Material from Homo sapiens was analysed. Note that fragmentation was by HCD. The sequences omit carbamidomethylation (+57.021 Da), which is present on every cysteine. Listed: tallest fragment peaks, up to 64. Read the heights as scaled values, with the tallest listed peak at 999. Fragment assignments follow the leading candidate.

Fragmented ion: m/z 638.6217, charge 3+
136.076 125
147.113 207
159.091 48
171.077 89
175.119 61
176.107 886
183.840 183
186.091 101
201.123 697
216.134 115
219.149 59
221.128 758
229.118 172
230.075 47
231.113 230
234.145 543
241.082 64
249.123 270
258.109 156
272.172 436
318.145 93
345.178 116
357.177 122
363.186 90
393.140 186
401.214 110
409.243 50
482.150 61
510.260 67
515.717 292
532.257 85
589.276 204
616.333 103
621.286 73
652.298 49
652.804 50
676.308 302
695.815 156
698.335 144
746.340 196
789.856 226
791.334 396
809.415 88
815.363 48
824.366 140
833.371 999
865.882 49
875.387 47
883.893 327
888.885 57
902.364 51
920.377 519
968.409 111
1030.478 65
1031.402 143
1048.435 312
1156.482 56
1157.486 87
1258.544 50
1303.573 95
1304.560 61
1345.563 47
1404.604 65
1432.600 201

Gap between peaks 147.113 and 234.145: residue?
The observed gap, 87.032, agrees with the residue mass of serine (S), 87.032.

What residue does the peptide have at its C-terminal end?
That is lysine (K).

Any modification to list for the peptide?
The answer is no.

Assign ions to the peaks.
y1 +K at 147.11, y2 +S at 234.15, y3 +E at 363.19, y4 +F at 510.26, y6 +ST at 698.34, y11^2 at 652.30, y12^2 +S at 695.82, y13^2 +T at 746.34, y14^2 +S at 789.86, y15^2 +S at 833.37, y16^2 +T at 883.89, b2 +FT at 249.12, b13 at 1404.60, y2-18 at 216.13, y3-18 at 345.18, y15-18^2 at 824.37, b2-18 at 231.11, b3-18 at 318.15, a2 at 221.13, imm. Y at 136.08, y11^2 iso1 at 652.80

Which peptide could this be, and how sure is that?
FTSSTSYNRGDSTFESK, probability 99%
Probably co-isolated: DIQEDSGMEPR [z=2] - y1 at 175.12, b2 at 229.12, y2 at 272.17, b3 at 357.18, y3 at 401.21, y4 at 532.26, y5 at 589.28, y6 at 676.31, y7 at 791.33, y8 at 920.38, y9 at 1048.44